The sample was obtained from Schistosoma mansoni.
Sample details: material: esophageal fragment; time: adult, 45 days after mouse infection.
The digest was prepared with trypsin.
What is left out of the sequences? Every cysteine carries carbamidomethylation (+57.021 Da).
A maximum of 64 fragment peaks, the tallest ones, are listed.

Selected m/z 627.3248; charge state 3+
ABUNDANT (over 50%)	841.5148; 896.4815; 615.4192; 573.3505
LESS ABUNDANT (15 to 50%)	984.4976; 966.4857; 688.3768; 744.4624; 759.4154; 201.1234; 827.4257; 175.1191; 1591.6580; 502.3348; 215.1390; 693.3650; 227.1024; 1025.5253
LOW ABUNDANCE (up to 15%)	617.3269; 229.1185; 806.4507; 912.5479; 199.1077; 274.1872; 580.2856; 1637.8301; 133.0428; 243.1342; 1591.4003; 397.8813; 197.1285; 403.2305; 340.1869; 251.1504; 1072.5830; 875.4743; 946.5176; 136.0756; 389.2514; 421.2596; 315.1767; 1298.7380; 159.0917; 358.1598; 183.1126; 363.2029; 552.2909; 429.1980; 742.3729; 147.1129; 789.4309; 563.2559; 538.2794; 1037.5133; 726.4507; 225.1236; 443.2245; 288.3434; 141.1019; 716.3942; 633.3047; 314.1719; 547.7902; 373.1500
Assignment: ELLDRLEDHADWLVR
Confidence in the match: 99%
PTMs: none
Theoretical neutral mass: 1878.9588 Da
Precursor error: -3.3 ppm
Source protein: Surfeit locus protein, putative (A0A3Q0KTC7)
Organism: Schistosoma mansoni
Measured neutral mass: 1878.953 Da
Residues whose order the peaks leave open: E1-L2, L3-D8, W12-L13
Labelled peaks: imm(W) 159.0917, y1+ 175.1191, a2+ 215.1390, b2-H2O+ 225.1236, b2+ 243.1342, y2+ 274.1872, int(LED) 358.1598, int(ADW) 373.1500, y4+ 573.3505, y5+ 688.3768, y6+ 759.4154, y7+ 896.4815, b8-H2O+ 966.4857, b8+ 984.4976, y13+ 1637.8301